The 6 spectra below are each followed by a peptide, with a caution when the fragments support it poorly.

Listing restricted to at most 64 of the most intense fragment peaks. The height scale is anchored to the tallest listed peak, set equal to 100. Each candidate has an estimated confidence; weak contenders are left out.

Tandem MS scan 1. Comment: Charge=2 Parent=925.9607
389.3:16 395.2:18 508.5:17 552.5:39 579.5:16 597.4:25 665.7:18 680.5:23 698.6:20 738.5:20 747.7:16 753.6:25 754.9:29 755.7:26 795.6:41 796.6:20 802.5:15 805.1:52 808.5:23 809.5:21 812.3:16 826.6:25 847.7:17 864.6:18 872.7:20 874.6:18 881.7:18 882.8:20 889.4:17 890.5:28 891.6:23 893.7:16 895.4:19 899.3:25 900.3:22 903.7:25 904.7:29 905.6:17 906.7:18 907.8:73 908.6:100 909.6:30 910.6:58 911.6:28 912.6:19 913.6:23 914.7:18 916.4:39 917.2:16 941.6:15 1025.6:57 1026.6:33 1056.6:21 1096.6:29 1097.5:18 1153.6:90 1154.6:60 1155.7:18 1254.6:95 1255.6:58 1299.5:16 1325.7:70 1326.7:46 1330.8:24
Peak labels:
  389.3 y3 +TLR
  552.5 y4 +Y
  738.5 y5 +W
  795.6 y6 +G
  910.6 y7 +N[Deamidated]
  1025.6 y8 +D
  1096.6 y9 +A
  1153.6 y10 +G
  1254.6 y11 +T
  1325.7 y12 +A
  805.1 y15++ +LGL
  597.4 b6
  698.6 b7 +T
  826.6 b9 +GA
  941.6 b10 +D
  1056.6 b11 +N[Deamidated]
  395.2 b4-H2O
  508.5 b5-H2O
  579.5 b6-H2O
  680.5 b7-H2O
  808.5 b9-H2O
  913.6 a10
  796.6 y6 M+1
  911.6 y7 M+1
  1026.6 y8 M+1
  1097.5 y9 M+1
  1154.6 y10 M+1
  1255.6 y11 M+1
  1326.7 y12 M+1
Candidate sequences:
#1 ELLGLATGADN[Deamidated]GWYTLR: 0.99
Modified residues: deamidation on N11

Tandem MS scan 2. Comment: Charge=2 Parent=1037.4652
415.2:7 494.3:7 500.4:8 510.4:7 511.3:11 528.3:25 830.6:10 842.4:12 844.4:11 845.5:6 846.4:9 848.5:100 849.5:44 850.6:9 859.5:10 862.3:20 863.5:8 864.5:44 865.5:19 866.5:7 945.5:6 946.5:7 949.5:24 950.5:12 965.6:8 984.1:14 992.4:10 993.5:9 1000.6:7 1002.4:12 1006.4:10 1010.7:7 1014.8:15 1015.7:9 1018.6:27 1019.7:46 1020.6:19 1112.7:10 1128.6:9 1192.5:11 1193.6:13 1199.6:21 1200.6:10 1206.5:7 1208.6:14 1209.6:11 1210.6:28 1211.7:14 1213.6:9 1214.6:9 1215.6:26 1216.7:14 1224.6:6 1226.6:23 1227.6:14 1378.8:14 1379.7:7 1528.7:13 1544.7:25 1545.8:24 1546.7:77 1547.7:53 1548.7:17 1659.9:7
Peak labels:
  864.5 y8
  965.6 y9 +T
  1128.6 y10 +Y
  1215.6 y11 +S
  1378.8 y12 +Y
  1546.7 y14 +PA
  1659.9 y15 +L
  830.6 y15++
  415.2 b4
  528.3 b5 +L
  859.5 b8 +PAY
  946.5 b9 +S
  1210.6 b11 +YT
  846.4 y8-H2O
  1528.7 y14-H2O
  510.4 b5-H2O
  511.3 b5-NH3
  842.4 b8-NH3
  1192.5 b11-H2O
  1193.6 b11-NH3
  500.4 a5
  865.5 y8 M+1
  1211.7 b11 M+1
  1216.7 y11 M+1
  1379.7 y12 M+1
  1547.7 y14 M+1
Candidate sequences:
#1 NQGDLPAYSYTPP[Oxidation]YTDGAK: 0.15
#2 NQGDLPAYSYTP[Oxidation]PYTDGAK: 0.15

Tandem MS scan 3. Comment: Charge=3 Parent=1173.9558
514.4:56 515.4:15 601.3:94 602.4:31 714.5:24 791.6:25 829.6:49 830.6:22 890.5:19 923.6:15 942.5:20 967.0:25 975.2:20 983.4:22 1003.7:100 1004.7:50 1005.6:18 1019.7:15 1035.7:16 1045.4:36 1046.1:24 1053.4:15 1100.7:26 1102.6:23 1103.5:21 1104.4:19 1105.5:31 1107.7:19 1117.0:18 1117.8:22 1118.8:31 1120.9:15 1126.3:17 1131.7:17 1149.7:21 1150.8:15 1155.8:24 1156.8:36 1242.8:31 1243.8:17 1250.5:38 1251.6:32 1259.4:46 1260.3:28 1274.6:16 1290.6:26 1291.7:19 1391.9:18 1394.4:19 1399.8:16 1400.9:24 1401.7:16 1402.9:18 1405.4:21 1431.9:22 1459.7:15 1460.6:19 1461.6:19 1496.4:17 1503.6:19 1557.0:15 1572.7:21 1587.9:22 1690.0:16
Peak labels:
  514.4 y4
  601.3 y5 +S
  714.5 y6 +L
  829.6 y7 +D
  942.5 y8 +L
  1105.5 y9 +Y
  1290.6 y11 +GQ
  923.6 y17++
  967.0 y18++ +S
  1045.4 y20++ +GV
  1259.4 y23++ +PW[Dioxidation]L
  890.5 b9
  1003.7 b10 +I
  1100.7 b11 +P
  1431.9 b13 +W[Dioxidation]L
  1587.9 b15 +GV
  1460.6 b28++
  1399.8 y26-H2O++
  515.4 y4 M+1
  602.4 y5 M+1
  830.6 y7 M+1
  1004.7 b10 M+1
  1291.7 y11 M+1
Candidate sequences:
#1 VIPAPLLGEIPW[Dioxidation]LGVSPSQAATGQYLDLSPLER: 0.35

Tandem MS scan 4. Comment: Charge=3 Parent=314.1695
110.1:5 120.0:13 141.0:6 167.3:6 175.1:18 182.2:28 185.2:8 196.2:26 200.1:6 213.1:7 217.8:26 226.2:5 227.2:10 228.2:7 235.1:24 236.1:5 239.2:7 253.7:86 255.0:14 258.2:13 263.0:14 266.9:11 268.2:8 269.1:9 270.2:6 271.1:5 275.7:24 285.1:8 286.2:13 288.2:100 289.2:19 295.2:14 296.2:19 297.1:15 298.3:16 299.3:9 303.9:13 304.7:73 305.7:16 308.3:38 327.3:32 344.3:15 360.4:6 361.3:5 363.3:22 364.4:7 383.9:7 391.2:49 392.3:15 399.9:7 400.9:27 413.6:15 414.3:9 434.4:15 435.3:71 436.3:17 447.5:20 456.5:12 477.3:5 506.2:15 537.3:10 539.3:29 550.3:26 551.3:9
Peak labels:
  175.1 y1 +R
  288.2 y2 +L
  435.3 y3 +F
  550.3 y4 +D
  275.7 y4++
  344.3 y5++ +H
  400.9 y6++ +L
  141.0 b2 +GT[Dehydrated]
  391.2 b4 +LH
  196.2 b4++
  506.2 b5 +D
  253.7 b5++
  327.3 b6++ +F
  383.9 b7++ +L
  226.2 a3
  308.3 prec-H2O+++
  110.1 immonium H
  120.0 immonium F
  392.3 b4 M+1
  436.3 y3 M+1
  551.3 y4 M+1
Candidate sequences:
#1 GT[Dehydrated]LHDFLR: 0.85
Modified residues: dehydration on T2

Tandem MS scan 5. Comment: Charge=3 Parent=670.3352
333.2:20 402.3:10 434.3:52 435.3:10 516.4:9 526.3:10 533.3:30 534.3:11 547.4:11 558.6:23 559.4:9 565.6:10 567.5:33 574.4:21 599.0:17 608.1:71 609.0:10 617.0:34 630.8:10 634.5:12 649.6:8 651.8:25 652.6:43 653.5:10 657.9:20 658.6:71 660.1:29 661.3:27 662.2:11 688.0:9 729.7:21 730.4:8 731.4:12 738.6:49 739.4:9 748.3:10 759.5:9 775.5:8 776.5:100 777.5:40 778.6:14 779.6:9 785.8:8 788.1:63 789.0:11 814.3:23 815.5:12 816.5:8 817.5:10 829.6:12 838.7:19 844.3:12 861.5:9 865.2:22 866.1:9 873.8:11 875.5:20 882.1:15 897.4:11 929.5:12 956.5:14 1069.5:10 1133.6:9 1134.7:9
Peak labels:
  333.2 y3 +SAR
  776.5 y7
  875.5 y8 +V
  574.4 y11++ +GNT
  630.8 y12++ +L
  688.0 y13++ +N
  738.6 y14++ +T
  1134.7 b11
  516.4 b5-H2O
  731.4 b7-H2O
  777.5 y7 M+1
Candidate sequences:
#1 FDSAITNLGNTVTN[Deamidated]LNSAR: 0.55
#2 FDSAITNLGNTVTNLN[Deamidated]SAR: 0.35

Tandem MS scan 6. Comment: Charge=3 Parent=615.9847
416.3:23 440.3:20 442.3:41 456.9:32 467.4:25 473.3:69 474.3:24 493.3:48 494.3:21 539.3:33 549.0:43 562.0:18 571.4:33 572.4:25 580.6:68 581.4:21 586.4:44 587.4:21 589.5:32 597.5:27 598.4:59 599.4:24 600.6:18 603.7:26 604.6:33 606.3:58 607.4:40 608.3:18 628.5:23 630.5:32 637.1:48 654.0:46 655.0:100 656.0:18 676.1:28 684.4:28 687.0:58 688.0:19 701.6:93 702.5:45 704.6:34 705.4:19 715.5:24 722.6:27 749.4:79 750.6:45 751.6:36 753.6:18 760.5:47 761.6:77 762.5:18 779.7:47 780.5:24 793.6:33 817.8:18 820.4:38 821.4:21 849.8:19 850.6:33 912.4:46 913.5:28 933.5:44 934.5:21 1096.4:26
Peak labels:
  416.3 y4
  473.3 y5 +G
  586.4 y6 +I
  749.4 y7 +Y
  912.4 y8 +Y
  456.9 y8++
  820.4 b8
  933.5 b9 +L
  467.4 b9++
  1096.4 b10 +Y
  630.5 b11++ +Y
  687.0 b12++ +I
  715.5 b13++ +G
  793.6 b15++ +GV
  849.8 b16++ +I
  549.0 y10++ or b10++
  474.3 y5 M+1
  587.4 y6 M+1
  750.6 y7 M+1
  821.4 b8 M+1
  913.5 y8 M+1
  934.5 b9 M+1
Candidate sequences:
#1 YAGLSEQALYYIGGVIK picked at isotope +1: 0.50
#2 YAGLSEQ[Deamidated]ALYYIGGVIK: 0.35

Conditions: The digest was prepared with trypsin. Measurements were performed with LTQ Orbitrap Velos as the instrument. Fragments were measured at unit resolution, so match them within 0.5 m/z.